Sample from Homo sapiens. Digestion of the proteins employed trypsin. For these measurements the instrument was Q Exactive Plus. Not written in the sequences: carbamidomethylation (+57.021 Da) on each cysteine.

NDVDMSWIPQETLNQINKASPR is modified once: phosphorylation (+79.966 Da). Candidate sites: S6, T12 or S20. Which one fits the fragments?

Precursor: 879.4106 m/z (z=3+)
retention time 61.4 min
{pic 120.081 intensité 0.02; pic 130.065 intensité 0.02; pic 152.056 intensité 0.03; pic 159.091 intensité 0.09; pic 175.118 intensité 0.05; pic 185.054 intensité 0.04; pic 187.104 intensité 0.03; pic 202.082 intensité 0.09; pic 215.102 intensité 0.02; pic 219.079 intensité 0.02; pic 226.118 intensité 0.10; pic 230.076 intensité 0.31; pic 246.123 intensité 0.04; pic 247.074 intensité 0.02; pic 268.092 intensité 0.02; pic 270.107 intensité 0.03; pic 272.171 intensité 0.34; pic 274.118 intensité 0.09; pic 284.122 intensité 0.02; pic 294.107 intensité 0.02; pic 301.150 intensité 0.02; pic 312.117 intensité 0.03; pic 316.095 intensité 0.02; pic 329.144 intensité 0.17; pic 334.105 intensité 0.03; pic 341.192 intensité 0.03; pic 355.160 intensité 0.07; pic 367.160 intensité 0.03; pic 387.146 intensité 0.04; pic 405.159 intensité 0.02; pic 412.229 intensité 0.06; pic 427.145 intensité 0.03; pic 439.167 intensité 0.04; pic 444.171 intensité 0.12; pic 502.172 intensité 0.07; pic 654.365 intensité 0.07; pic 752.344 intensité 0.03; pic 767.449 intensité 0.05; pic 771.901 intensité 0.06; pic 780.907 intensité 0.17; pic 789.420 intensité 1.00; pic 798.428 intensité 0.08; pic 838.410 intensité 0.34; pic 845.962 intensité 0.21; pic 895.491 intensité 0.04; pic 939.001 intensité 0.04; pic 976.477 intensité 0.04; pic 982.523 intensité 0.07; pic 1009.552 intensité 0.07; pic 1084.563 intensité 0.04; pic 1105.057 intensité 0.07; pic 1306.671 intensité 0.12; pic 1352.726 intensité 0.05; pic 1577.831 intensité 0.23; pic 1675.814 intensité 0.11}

Fits S20, not T12: y3 at 439.167 and y6 at 752.344. The ions y3 at 439.167, y14^2 at 838.410 and y14 at 1675.814 fit S20 and not S6. It sits on S20: NDVDMSWIPQETLNQINKAS[Phospho]PR.

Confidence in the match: almost certain, 99%
Peak assignments: [(175.118, "y1"), (272.171, "y2"), (439.167, "y3"), (752.344, "y6"), (1675.814, "y14"), (838.410, "y14^2"), (230.076, "b2"), (329.144, "b3"), (444.171, "b4"), (341.192, "y3-H3PO4"), (412.229, "y4-H3PO4"), (654.365, "y6-H3PO4"), (767.449, "y7-H3PO4"), (1009.552, "y9-H3PO4"), (1352.726, "y12-H3PO4"), (1577.831, "y14-H3PO4"), (789.420, "y14-H3PO4^2"), (845.962, "y15-H3PO4^2"), (939.001, "y16-H3PO4^2"), (982.523, "y17-H3PO4^2"), (312.117, "b3-NH3"), (427.145, "b4-NH3"), (202.082, "a2"), (301.150, "a3"), (215.102, "int(DV)"), (219.079, "int(MS)"), (226.118, "int(PQ)"), (246.123, "int(SW-CO)"), (247.074, "int(DM)"), (274.118, "int(SW)"), (316.095, "int(DMS-H2O)"), (334.105, "int(DMS)"), (355.160, "int(PQE)"), (387.146, "int(MSW-H2O)"), (405.159, "int(MSW)"), (159.091, "imm W")]